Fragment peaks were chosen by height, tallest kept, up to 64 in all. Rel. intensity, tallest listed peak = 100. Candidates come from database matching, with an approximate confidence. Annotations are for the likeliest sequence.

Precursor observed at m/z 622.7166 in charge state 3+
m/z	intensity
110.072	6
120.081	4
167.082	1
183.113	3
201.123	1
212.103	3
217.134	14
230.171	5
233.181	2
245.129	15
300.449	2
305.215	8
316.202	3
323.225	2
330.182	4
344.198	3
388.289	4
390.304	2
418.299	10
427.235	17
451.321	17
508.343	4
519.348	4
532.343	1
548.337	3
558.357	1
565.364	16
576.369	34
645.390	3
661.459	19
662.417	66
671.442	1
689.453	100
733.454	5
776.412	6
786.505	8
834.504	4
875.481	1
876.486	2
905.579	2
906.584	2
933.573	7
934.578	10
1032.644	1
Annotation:
451.32 → y1
565.36 → y2
662.42 → y3
733.45 → y4
834.50 → y5
418.30 → b1
519.35 → b2
576.37 → b3
689.45 → b4
786.51 → b5
933.57 → b6
1032.64 → b7
548.34 → y2-NH3
645.39 → y3-NH3
558.36 → b3-H2O
671.44 → b4-H2O
390.30 → a1
661.46 → a4
905.58 → a6
183.11 → int VT-H2O
201.12 → int VT
212.10 → int PN
217.13 → int PF-CO
245.13 → int PF
344.20 → int PFV
120.08 → imm(F)
305.22 → whole tag
906.58 → a6+i
Peptide call: (tmtpro)-LTGLPFVTAPNK(tmtpro)
Probability correct: 0.99
Mods: a TMTpro tag on the N-terminus and a TMTpro tag on K12; Formula: C75[13C]14H146N16[15N]4O22; Precursor error: +0.4 ppm; Bonds covered: 11 of 11; Residues whose order the peaks leave open: none

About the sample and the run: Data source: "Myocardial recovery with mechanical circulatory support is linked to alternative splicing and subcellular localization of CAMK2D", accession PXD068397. The sample was sourced from Homo sapiens. Proteins were subjected to digestion with trypsin. Spectra were acquired on Q Exactive HF-X. Fragment m/z values are singly charged equivalents where a charge could be assigned, and as recorded otherwise.